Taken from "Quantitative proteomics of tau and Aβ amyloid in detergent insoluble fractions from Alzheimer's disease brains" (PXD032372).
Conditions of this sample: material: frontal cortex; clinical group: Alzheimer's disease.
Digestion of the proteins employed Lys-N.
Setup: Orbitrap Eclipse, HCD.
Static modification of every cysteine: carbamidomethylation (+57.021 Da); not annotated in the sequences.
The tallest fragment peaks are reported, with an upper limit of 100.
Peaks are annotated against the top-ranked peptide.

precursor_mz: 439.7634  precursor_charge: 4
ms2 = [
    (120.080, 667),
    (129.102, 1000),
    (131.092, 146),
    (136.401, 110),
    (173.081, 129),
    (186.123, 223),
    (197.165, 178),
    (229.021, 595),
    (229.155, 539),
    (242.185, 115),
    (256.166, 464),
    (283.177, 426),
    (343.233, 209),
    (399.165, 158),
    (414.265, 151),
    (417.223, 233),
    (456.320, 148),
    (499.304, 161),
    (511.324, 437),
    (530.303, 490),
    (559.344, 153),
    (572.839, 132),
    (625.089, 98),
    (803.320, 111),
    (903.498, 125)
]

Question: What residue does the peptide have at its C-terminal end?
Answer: Leucine or isoleucine, symbol L/I.

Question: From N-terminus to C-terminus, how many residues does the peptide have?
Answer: A total of 16 residues.

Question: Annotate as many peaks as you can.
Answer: 229.155 (y2 +PL); 414.265 (y4 +GK); 511.324 (y5 +P); 256.166 (y5^2+); 242.185 (b2 +KL); 343.233 (b3 +T); 456.320 (b4 +I); 499.304 (b9^2+); 572.839 (b10^2+ +F); 186.123 (GK internal); 283.177 (PGK internal); 120.080 (F immonium)

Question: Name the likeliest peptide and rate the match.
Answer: KLTIQGLKDFTPGKPL (0.99)

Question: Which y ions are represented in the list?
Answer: y2, y4 and y5.